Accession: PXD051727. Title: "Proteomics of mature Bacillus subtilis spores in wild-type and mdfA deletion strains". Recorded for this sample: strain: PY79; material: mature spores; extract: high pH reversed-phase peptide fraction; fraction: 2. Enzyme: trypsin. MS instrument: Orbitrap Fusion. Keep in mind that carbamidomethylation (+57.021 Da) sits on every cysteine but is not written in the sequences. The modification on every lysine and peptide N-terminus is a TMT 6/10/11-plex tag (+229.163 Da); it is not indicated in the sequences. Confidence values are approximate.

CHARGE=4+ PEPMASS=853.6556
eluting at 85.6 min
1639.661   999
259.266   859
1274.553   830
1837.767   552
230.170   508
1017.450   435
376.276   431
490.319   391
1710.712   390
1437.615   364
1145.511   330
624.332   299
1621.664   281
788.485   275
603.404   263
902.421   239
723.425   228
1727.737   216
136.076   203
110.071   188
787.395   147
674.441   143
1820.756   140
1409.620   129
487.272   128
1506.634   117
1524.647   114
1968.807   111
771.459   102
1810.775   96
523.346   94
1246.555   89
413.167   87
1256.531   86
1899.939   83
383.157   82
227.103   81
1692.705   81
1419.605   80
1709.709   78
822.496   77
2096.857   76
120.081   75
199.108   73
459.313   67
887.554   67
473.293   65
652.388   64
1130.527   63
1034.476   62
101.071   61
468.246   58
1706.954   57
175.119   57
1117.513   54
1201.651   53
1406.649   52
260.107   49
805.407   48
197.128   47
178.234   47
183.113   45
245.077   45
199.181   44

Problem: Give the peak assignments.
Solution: [(376.28, "y1"), (490.32, "y2"), (603.40, "y3"), (674.44, "y4"), (788.49, "y5"), (887.55, "y6"), (487.27, "b2"), (624.33, "b3"), (787.40, "b4"), (473.29, "y2-NH3"), (771.46, "y5-NH3"), (1256.53, "b8-NH3"), (1419.61, "b9-NH3"), (1506.63, "b10-NH3"), (1621.66, "b11-NH3"), (1692.71, "b12-NH3"), (1820.76, "b13-NH3"), (101.07, "imm(Q)"), (110.07, "imm(H)"), (136.08, "imm(Y)"), (230.17, "cleaved tag")]

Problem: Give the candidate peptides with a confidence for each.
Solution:
1. QEHYNDQEYSDAQMQLEDAVNALNK (confidence 0.98)